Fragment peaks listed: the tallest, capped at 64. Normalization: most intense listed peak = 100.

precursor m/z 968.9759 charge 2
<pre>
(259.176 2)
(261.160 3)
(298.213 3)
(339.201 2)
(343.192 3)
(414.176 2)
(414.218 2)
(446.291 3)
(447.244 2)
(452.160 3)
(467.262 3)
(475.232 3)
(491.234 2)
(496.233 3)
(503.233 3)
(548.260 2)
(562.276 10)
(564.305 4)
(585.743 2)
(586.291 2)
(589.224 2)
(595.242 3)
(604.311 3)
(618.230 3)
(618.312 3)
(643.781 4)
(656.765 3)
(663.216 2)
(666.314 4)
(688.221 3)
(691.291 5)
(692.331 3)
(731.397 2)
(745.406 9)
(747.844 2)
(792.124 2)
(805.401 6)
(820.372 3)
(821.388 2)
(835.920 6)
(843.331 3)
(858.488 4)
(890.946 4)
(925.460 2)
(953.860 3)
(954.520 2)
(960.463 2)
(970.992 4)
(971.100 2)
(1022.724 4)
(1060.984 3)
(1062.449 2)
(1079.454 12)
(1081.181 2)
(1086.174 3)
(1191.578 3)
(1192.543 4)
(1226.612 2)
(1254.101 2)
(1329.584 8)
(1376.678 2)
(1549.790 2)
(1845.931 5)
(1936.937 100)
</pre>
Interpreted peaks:
562.28 → y4
1079.45 → y8
1192.54 → y9 +I
820.37 → y12²⁺ +FYH
298.21 → b3 +AII
745.41 → b6 +FYH
858.49 → b7 +I
960.46 → prec-NH3²⁺
1936.94 → prec
Assignment: AIIFYHIC[+57.0215]DIELC[+57.0215]NR [0.90]
Mods: carbamidomethylation on C8 and carbamidomethylation on C13 | Molecular formula: C86H133N23O24S2 | Error: +1.9 ppm | Matched intensity: 47% | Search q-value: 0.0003 | Species: Mus musculus | Observed mass: 1935.937 Da

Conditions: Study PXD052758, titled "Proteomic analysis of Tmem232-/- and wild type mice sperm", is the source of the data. Organism(s): Mus musculus. The sample: material: sperm from caudal epididymis; time: 8 weeks old; multiplexed genotypes: Tmem232 knockout and wild type. The digestion used trypsin. Instrument: timsTOF Pro. Peaks come from MaxQuant's processed lists, in which most multiply charged fragments are given as 1+.